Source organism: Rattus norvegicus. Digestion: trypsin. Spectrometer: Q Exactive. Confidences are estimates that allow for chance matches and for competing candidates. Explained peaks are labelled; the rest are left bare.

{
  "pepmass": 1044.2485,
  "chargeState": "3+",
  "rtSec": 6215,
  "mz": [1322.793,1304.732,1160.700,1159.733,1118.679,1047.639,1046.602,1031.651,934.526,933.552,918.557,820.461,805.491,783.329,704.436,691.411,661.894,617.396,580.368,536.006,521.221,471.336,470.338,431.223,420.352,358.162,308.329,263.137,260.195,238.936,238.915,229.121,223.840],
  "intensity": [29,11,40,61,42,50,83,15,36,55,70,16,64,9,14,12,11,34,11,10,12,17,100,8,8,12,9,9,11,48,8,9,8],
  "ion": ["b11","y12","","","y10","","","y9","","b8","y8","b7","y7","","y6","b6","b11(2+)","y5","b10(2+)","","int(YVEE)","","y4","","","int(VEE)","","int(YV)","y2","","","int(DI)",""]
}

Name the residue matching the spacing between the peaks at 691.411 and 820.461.
Subtraction gives 129.050, which matches the residue mass of glutamate (E) (129.043).

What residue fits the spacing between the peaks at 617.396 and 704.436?
Observed 87.040, residue mass 87.032, matched to serine (S).

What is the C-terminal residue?
K, that is, lysine.

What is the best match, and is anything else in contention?
- VDIHLLELLLYVEEFDASLLTSFPLLK: very strong